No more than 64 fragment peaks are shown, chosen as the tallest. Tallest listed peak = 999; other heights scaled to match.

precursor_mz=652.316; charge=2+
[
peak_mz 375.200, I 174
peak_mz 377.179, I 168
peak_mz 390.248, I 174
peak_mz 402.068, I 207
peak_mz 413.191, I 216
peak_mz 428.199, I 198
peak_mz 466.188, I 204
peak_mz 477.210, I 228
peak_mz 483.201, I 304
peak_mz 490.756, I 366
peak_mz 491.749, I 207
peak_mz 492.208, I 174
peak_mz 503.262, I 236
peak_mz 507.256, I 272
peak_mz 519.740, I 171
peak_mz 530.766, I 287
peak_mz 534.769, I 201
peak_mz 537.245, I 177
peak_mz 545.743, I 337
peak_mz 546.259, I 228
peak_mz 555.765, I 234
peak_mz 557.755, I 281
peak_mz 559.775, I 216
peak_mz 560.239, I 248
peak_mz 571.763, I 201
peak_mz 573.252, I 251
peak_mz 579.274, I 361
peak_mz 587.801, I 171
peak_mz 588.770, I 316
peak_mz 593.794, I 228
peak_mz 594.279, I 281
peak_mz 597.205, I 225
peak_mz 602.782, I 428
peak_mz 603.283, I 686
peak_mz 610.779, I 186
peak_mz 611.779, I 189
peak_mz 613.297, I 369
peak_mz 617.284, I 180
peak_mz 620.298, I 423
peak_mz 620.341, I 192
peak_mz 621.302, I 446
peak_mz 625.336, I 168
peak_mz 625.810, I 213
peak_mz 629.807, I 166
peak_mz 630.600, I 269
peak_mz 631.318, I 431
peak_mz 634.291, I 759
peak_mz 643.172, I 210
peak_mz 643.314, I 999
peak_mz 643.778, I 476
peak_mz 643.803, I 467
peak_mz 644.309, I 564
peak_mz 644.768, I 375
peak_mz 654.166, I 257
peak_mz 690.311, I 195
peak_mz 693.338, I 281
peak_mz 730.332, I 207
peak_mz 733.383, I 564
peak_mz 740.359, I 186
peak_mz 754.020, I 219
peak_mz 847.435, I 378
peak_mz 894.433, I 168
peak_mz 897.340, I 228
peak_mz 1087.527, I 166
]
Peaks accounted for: y3 at 390.248; y5 at 620.298; y6 at 733.383; y7 at 847.435; y10 2+ at 602.782; b10 2+ at 579.274; y5-NH3 at 603.283; y9-NH3 2+ at 537.245; y10-NH3 2+ at 594.279; prec-H2O 2+ at 643.314; prec-NH3 2+ at 643.803; prec-NH3 2+ iso1 at 644.309
Proposed sequence: VNNENLDDSRK
Estimated probability: 99%
Mods: none
Explained intensity: 30%
Backbone bonds with an ion: 6 of 10
Neutral mass: 1302.617 Da
Stretches of unproven order: N2-E4, S9-R10

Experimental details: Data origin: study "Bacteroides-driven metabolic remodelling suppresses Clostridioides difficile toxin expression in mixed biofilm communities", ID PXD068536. Source organism: Phocaeicola dorei CL02T00C15. The study asks how Bacteroides species change Clostridioides difficile toxin expression in mixed biofilms. Proteomics compares Phocaeicola (Bacteroides) dorei biofilms grown alone with biofilms co-cultured with C. difficile, three biological replicates each. Sample conditions: strain: CL02T00C15; medium: SAB+ broth. Digest: trypsin. Instrument | timsTOF Pro.